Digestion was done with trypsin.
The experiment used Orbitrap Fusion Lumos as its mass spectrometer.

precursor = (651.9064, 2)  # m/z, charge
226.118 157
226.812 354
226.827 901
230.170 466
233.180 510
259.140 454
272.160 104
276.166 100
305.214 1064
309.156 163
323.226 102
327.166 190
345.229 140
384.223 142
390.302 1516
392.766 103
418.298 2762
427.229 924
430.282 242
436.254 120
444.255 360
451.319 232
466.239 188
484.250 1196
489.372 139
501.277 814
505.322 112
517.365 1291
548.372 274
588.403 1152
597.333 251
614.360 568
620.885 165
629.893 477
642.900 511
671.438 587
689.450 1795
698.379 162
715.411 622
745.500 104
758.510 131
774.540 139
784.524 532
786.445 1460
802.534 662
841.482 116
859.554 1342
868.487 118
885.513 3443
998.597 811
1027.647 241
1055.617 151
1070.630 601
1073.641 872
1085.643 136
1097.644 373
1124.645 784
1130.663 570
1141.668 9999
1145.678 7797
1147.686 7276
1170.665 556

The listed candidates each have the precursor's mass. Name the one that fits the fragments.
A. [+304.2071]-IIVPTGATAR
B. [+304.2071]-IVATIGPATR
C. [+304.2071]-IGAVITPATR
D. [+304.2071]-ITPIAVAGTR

B
A count of matched b and y ions gives 2 for A, 14 for B, 7 for C and 4 for D.

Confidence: secure, 99%
Peak labels:
- 226.118: int GPA
- 259.140: y2-NH3
- 272.160: int VAT
- 276.166: y2
- 305.214: intact tag
- 327.166: int GPAT
- 390.302: a1
- 418.298: b1
- 427.229: y4-NH3
- 444.255: y4
- 484.250: y5-NH3
- 489.372: a2
- 501.277: y5
- 517.365: b2
- 588.403: b3
- 597.333: y6-NH3
- 614.360: y6
- 642.900: precursor-H2O(2+)
- 671.438: b4-H2O
- 689.450: b4
- 698.379: y7-NH3
- 715.411: y7
- 774.540: a5
- 784.524: b5-H2O
- 786.445: y8
- 802.534: b5
- 859.554: b6
- 868.487: y9-NH3
- 885.513: y9
- 1027.647: b8